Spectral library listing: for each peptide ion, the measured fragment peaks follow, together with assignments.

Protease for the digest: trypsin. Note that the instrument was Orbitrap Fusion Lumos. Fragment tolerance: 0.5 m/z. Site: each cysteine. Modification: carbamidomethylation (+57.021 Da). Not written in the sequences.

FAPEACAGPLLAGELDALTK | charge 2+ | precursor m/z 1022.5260
227.18;160
298.19;292 (b3-H2O)
432.30;128 (y4)
445.26;90 (b4)
458.18;150
526.45;93
529.36;144 (y5-H2O)
547.43;115 (y5)
557.29;87
586.27;114
612.37;112
648.46;112
657.30;94
660.43;156 (y6)
670.41;88
683.38;97
712.60;87
747.41;91 (b7)
768.42;133
771.55;90 (y7-H2O)
777.53;135
790.54;88
796.47;127
809.55;127
827.64;104
841.73;156
846.55;368 (y8)
866.50;130
881.58;137
890.53;96
899.65;100
909.56;138
913.73;423 (y18++)
917.56;543 (y9)
937.63;131
964.60;90
980.43;138
993.67;91
997.53;198
1000.60;118
1003.60;128
1013.67;115 (precursor-H2O++)
1030.59;307 (y10)
1050.61;101
1057.61;117
1086.32;91
1103.68;115
1125.61;87
1128.69;123
1143.76;110 (y11)
1151.74;87
1166.61;98
1199.68;99
1240.76;695 (y12)
1252.71;101
1270.79;122
1279.84;108
1297.78;999 (y13)
1368.81;552 (y14)
1511.79;91 (y15-NH3)
1528.87;425 (y15)
1599.91;304 (y16)
1728.99;94 (y17)
1779.93;98
Probability: 0.99

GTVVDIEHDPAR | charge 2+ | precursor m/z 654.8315
171.18;54
175.16;52 (y1)
240.16;260 (b3-H2O)
258.14;109 (b3)
314.26;38
329.29;38 (a4)
343.24;546 (y3)
357.25;42 (b4)
419.36;95 (y7++)
452.75;47
454.25;50 (b5-H2O)
458.32;115 (y4)
468.23;69
472.27;75 (b5)
476.73;161 (y8++)
526.53;336 (y9++)
556.33;42
559.57;36
567.43;58 (b6-H2O)
576.04;215 (y10++)
585.39;56 (b6)
595.33;325 (y5)
610.34;72
614.33;49
623.10;34
626.53;63 (y11++)
631.47;81
637.32;40
645.72;141 (precursor-H2O++)
646.45;82
690.39;37
691.38;47
696.40;37 (b7-H2O)
700.48;35
707.48;55
709.49;98
714.48;43 (b7)
724.38;438 (y6)
732.46;42
744.46;59
766.52;37
790.50;55
803.39;45
808.36;54
823.53;53
837.48;366 (y7)
843.45;36
851.44;64 (b8)
860.54;72
861.51;34
873.53;44
881.40;50
882.18;132
931.62;76
935.49;80 (y8-NH3)
948.55;40 (b9-H2O)
952.47;999 (y8)
966.46;300 (b9)
989.52;113
1034.57;53 (y9-NH3)
1051.55;658 (y9)
1117.67;46
1134.55;39 (b11)
1150.60;106 (y10)
Probability: 0.99

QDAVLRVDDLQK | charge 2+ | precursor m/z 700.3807
258.21;137 (y2-NH3)
388.38;178 (y3)
498.06;157
503.34;136 (y4)
526.46;88
554.61;87
571.71;114
579.10;337 (y10++)
599.49;91
608.06;84
618.45;165
627.54;94 (b11++ or y11-H2O++)
636.27;94
639.52;83
648.39;107
654.50;92
659.53;112
664.56;98
667.64;118
669.56;82
673.63;149
683.22;307 (b6)
691.81;999 (precursor-H2O++)
692.53;353
753.50;87
756.54;119
769.52;139
782.59;90 (b7)
785.50;118
787.38;98
790.55;81
803.54;94
813.50;214
823.53;122
834.62;85
840.44;119
856.46;103 (y7-NH3)
873.51;128 (y7)
879.55;136 (b8-H2O)
883.48;138
897.50;269 (b8)
912.49;88
916.54;113
927.68;146
939.69;89
964.61;92
969.58;98 (y8-NH3)
986.59;250 (y8)
994.60;118 (b9-H2O)
995.54;466 (b9-NH3)
999.68;114
1012.57;837 (b9)
1027.60;81
1085.66;120 (y9)
1088.54;93
1108.61;282 (b10-NH3)
1116.55;84
1125.62;576 (b10)
1142.64;93
1156.67;164 (y10)
1225.69;138 (a11)
1236.66;240 (b11-NH3)
1253.69;585 (b11)
1271.72;170 (y11)
Probability: 0.99

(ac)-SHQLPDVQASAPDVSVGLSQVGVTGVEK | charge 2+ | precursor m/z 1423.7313
267.15;132 (b2)
284.20;130
367.23;69 (a3)
377.25;62 (b3-H2O)
379.32;44
395.27;962 (b3)
432.26;120 (y4)
440.29;47
480.32;121 (a4)
490.29;67 (b4-H2O)
508.27;999 (b4)
511.30;45
533.32;231 (y5)
553.32;47
624.37;44
632.45;67 (y6)
641.48;41
651.36;76
669.38;88
689.45;406 (y7)
720.40;224 (b6)
782.47;41
788.52;211 (y8)
791.40;85 (a7)
819.49;251 (b7)
836.51;44
865.61;45
881.53;56
898.54;69 (y9-H2O)
916.58;95 (y9)
947.56;287 (b8)
982.59;76
1003.62;319 (y10)
1018.57;263 (b9)
1087.58;156 (b10-H2O)
1105.60;192 (b10)
1116.68;80 (y11)
1138.72;67
1148.67;66 (a11)
1155.75;48 (y12-H2O)
1158.64;348 (b11-H2O)
1173.71;488 (y12)
1176.59;362 (b11)
1272.75;161 (y13)
1341.79;42 (y14-H2O)
1359.85;426 (y14)
1388.69;175 (b13)
1395.82;43
1406.10;47
1414.98;165 (precursor-H2O++)
1458.89;298 (y15)
1487.77;171 (b14)
1556.84;71
1574.82;98 (b15)
1652.92;123 (y17-H2O)
1655.86;68 (b16-H2O)
1670.92;932 (y17)
1730.86;70 (b17)
1741.97;220 (y18)
1811.04;43 (y19-H2O)
1829.03;260 (y19)
1843.99;82 (b18)
1900.05;261 (y20)
1912.98;39 (b19-H2O)
Probability: 0.99

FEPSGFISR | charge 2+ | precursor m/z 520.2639
157.09;16
175.29;10
185.13;29
186.14;15
187.19;12
249.15;192 (a2)
262.25;18
277.22;112 (b2)
300.12;23
361.24;15
373.33;20
375.31;32 (y3)
382.46;740 (y7++)
389.22;16
416.11;14
432.38;11
449.97;23
474.34;13
484.29;11
498.15;11
500.31;14
502.51;33
505.41;13
511.57;13
522.38;23 (y4)
539.01;52
557.33;14
579.39;169 (y5)
617.36;11
639.17;17
643.38;14
648.44;24 (y6-H2O)
658.40;14
666.43;288 (y6)
674.58;14
676.42;37
680.04;11
685.52;10
694.45;21
697.36;11
716.44;14
722.71;11
729.43;11
745.45;38 (y7-H2O)
746.39;14 (y7-H2O M+1)
763.44;999 (y7)
805.51;11
824.46;20
829.47;18
867.56;11
874.45;31 (y8-H2O)
892.54;17
Probability: 0.99